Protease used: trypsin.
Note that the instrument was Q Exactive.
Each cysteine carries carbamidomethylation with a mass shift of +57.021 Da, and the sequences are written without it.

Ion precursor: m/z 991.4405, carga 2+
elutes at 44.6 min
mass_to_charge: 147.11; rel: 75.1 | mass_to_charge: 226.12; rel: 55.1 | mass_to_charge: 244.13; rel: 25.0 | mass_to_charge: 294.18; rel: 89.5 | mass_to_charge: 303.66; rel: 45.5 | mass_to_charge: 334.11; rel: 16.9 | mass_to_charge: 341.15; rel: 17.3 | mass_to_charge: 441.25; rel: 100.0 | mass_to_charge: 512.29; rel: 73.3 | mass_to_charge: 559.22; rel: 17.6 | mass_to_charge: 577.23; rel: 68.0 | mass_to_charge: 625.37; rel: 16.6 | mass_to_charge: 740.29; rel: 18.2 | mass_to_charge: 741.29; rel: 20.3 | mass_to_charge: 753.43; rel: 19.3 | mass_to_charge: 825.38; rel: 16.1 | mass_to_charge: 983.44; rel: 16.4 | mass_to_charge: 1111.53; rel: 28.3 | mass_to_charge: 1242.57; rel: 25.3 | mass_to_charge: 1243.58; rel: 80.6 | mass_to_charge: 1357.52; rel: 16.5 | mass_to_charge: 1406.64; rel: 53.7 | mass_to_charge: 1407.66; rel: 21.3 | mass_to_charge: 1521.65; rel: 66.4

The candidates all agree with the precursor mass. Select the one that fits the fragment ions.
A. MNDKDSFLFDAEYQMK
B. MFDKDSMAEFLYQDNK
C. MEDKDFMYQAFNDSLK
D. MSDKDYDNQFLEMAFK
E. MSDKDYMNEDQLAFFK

The answer is E. Number of matched b and y ions: 1 for A, 1 for B, 1 for C, 6 for D and 12 for E.

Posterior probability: 99%
Peak identities: 147.11 (y1), 244.13 (int. DK), 294.18 (y2), 334.11 (b3), 441.25 (y3), 512.29 (y4), 559.22 (b5-H2O), 577.23 (b5), 625.37 (y5), 740.29 (b6), 753.43 (y6), 1111.53 (y9), 1242.57 (y10), 1357.52 (b11)